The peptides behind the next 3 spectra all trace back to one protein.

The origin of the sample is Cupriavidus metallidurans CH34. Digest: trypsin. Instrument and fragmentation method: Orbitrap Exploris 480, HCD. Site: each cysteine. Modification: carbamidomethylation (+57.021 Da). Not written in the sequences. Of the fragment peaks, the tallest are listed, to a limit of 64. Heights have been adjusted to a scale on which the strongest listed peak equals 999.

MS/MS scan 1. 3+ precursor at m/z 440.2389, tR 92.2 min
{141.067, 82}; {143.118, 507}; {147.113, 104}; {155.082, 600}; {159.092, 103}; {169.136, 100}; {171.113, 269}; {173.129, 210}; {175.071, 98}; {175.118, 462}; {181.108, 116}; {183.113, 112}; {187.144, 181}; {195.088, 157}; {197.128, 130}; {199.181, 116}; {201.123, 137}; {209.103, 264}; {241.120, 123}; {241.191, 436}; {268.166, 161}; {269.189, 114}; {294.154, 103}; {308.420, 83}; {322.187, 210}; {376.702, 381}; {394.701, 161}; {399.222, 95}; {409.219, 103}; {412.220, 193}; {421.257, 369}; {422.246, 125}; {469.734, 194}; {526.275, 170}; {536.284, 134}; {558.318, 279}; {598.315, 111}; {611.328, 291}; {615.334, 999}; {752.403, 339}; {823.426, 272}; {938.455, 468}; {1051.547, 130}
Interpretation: PGLIDAHGHVFR
Posterior probability: 99%
Peak assignments: 175.118 [y1], 322.187 [y2], 421.257 [y3], 558.318 [y4], 615.334 [y5], 752.403 [y6], 376.702 [y6++], 823.426 [y7], 412.220 [y7++], 938.455 [y8], 469.734 [y8++], 1051.547 [y9], 526.275 [y9++], 611.328 [y11++], 155.082 [b2], 268.166 [b3], 598.315 [y5-NH3], 143.118 [GL-CO internal], 171.113 [GL internal], 181.108 [AH-CO internal], 195.088 [HG internal], 209.103 [AH internal], 294.154 [GHV internal], 399.222 [GLID internal]

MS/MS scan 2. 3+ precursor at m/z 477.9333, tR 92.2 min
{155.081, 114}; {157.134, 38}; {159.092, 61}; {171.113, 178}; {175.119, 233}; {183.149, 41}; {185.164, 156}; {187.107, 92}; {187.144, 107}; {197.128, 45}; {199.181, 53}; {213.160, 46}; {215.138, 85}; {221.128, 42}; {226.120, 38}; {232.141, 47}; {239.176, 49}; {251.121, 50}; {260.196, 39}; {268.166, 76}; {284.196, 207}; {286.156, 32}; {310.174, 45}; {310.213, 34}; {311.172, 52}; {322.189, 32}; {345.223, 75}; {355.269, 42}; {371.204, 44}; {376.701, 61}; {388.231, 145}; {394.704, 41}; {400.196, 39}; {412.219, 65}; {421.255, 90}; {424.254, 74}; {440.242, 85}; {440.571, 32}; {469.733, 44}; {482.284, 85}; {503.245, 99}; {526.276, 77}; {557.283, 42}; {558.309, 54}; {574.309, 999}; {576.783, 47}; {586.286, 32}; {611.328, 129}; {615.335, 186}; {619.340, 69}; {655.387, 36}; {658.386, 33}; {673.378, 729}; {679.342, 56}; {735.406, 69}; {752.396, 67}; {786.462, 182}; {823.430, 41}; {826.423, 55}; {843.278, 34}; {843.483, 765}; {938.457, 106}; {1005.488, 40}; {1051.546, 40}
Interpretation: LPGLIDAHGHVFR
Posterior probability: 99%
Peak assignments: 175.119 [y1], 322.189 [y2], 421.255 [y3], 558.309 [y4], 615.335 [y5], 752.396 [y6], 376.701 [y6++], 823.430 [y7], 412.219 [y7++], 938.457 [y8], 469.733 [y8++], 1051.546 [y9], 526.276 [y9++], 611.328 [y11++], 440.242 [y12+++], 268.166 [b3], 574.309 [y10-NH3++], 183.149 [a2], 284.196 [GLI internal]

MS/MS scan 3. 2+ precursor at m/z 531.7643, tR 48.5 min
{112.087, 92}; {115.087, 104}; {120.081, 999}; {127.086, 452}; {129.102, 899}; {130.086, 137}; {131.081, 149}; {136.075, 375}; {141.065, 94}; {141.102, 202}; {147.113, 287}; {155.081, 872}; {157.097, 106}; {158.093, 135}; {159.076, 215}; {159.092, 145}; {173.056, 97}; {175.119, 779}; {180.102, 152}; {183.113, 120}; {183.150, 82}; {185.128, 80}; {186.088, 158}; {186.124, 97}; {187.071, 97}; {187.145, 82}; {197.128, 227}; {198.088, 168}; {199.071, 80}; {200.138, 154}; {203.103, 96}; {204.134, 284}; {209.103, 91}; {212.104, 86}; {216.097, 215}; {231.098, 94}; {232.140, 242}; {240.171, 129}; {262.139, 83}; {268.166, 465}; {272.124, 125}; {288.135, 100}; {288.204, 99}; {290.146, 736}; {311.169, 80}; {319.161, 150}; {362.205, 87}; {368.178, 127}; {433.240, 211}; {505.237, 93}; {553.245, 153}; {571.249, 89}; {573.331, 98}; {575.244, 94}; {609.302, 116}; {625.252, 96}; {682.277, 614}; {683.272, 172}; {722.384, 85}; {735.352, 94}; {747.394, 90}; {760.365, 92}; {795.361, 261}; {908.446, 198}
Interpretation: GPLIGYGN[Deamidated]DR
Posterior probability: 99%
Peak assignments: 175.119 [y1], 290.146 [y2], 625.252 [y5], 682.277 [y6], 795.361 [y7], 908.446 [y8], 155.081 [b2], 268.166 [b3], 158.093 [y1-NH3], 127.086 [a2], 240.171 [a3], 112.087 [imm. R-NH3], 136.075 [imm. Y]

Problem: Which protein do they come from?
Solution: Metal-dependent amidohydrolase with the TIM-barrel fold (Rmet_4653, Q1LEB1).

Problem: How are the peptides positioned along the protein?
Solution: LPGLIDAHGHVFR (81-93), PGLIDAHGHVFR (82-93), GPLIGYGNDR (288-297).

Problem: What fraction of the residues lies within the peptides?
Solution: The protein has 560 residues and they cover 23 of them (4%).